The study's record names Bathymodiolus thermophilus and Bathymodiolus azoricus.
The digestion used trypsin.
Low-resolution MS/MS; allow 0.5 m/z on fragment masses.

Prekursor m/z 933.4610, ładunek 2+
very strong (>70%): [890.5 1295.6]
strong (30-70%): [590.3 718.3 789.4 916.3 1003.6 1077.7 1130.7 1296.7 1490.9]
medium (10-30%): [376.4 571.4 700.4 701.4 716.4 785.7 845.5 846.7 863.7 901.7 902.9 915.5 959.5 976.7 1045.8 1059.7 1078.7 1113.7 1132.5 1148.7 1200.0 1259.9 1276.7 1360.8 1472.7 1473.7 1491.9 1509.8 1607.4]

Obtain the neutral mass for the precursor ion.
The value is 1864.907 Da, the product of (m/z − 1.00728) and 2.

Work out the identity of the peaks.
376.4 is y3, 590.3 is y5, 718.3 is y6, 789.4 is y7, 890.5 is y8, 1003.6 is y9, 1132.5 is y10, 1295.6 is y11, 1509.8 is y13, 571.4 is b5, 976.7 is b8, 1077.7 is b9, 1148.7 is b10, 1276.7 is b11, 1490.9 is b13, 700.4 is y6-H2O, 716.4 is b6-H2O, 845.5 is b7-H2O, 959.5 is b8-NH3, 1059.7 is b9-H2O, 1130.7 is b10-H2O, 1472.7 is b13-H2O, 1473.7 is b13-NH3, 1078.7 is b9 M+1, 1296.7 is y11 M+1, 1491.9 is b13 M+1

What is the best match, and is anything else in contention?
- NLETIYELTAQDVDNK 99%

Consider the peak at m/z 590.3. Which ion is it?
m/z 590.3 is due to y5, that is, the last 5 residues (DVDNK), charge 1+.